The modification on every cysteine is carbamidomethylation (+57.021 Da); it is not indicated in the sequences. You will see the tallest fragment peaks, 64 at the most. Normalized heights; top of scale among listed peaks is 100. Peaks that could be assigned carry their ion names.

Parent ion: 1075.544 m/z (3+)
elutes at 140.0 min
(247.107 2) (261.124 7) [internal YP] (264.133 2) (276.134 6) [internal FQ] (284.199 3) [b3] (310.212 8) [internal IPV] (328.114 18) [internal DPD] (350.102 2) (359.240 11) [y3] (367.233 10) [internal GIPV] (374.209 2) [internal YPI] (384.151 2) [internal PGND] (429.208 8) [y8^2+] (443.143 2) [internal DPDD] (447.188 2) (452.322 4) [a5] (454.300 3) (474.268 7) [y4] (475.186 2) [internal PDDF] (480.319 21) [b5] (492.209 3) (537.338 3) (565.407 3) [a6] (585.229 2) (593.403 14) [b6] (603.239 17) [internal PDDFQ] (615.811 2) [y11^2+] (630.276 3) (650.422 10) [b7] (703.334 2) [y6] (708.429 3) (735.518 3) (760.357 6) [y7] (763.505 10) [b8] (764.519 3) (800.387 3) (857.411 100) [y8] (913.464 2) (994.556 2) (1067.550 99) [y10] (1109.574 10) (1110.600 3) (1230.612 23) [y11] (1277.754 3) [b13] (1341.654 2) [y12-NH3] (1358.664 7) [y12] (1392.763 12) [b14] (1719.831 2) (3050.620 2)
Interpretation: LGIPVIGILDTNADPDDFQYPIPGNDDAIR
Confidence in the match: very strong, 99%
Formula: C144H222N36O48 | Calculated monoisotopic mass: 3223.6037 Da | Matched intensity: 89% | Backbone bonds with an ion: 15 of 29 | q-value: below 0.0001 | Protein match: 30S ribosomal protein S2 (rpsB, A0ACD4B1K3) | Residues: 180-209 | Observed mass: 3223.610 Da | Order not fixed by the main ion series: L1-I3, P4-V5, L9-A13, P15-F18, P21-I22, N25-D26, A28-R30

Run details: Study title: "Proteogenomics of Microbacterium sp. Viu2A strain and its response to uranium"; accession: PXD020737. Source species: Microbacterium sp. Conditions of this sample: strain: Viu2A. The proteins were cleaved with trypsin. Analysis was carried out on Q Exactive HF.